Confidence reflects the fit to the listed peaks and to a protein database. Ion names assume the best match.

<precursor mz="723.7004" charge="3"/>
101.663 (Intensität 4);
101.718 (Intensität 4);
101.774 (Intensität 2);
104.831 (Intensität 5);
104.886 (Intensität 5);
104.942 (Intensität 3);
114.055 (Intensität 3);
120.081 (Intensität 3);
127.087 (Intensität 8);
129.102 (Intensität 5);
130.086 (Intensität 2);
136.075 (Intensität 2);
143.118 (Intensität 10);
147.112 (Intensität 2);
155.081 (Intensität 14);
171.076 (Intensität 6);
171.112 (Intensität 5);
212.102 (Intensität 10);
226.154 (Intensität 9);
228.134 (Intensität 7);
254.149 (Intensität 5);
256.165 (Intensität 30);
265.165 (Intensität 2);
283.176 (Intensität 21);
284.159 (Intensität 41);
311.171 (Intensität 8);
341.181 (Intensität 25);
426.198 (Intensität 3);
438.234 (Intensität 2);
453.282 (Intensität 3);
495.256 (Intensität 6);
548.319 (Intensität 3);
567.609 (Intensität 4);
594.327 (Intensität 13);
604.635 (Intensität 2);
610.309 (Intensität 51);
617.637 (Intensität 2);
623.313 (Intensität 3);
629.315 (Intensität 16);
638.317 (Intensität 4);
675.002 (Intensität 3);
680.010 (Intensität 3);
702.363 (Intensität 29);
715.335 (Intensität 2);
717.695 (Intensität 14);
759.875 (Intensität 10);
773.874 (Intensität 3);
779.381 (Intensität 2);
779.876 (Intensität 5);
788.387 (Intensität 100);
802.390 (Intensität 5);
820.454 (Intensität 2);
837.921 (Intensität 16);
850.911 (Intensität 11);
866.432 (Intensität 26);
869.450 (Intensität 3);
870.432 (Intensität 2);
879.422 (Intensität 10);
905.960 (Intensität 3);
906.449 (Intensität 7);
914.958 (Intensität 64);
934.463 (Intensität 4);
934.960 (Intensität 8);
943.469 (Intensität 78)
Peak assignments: [(114.055, "b1"), (120.081, "imm(F)"), (127.087, "int GP-CO"), (129.102, "y1-H2O"), (130.086, "y1-NH3"), (143.118, "int GL-CO"), (147.112, "y1"), (155.081, "int GP"), (171.076, "b2"), (171.112, "int GL"), (212.102, "int GPG"), (228.134, "int GLG"), (254.149, "int PGV"), (256.165, "a3"), (284.159, "b3"), (311.171, "int GPGV"), (341.181, "b4"), (426.198, "int PGVGD"), (438.234, "b5"), (495.256, "b6"), (594.327, "b7"), (610.309, "y4"), (629.315, "y18+++"), (702.363, "y12++"), (715.335, "b16-NH3++"), (717.695, "parent-H2O+++"), (759.875, "y13++"), (779.381, "y14-H2O++"), (779.876, "y14-NH3++"), (788.387, "y14++"), (820.454, "y6"), (837.921, "y15++"), (866.432, "y16++"), (905.960, "y17-H2O++"), (906.449, "y17-NH3++"), (914.958, "y17++"), (934.463, "y18-H2O++"), (934.960, "y18-NH3++"), (943.469, "y18++")]
Call: [Acetyl]-AGLGPGVGDSEGGPRPLFC[Carbamidomethyl]RK
Confidence: 0.99
Also possible: none in contention
Modifications: acetylation on the N-terminus and carbamidomethylation on C19
Calculated mass: 2168.0797 Da
Precursor error: -0.1 ppm
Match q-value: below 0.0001
Organism: Homo sapiens

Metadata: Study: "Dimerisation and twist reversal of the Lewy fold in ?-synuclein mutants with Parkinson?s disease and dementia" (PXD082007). The biological source of the sample is Homo sapiens. The sample: material: brain; extract: sarkosyl-insoluble fraction; clinical group: Parkinson's disease; method: label-free LC-MS/MS, Q Exactive Plus. Proteolysis: trypsin. Fragmentation type: HCD.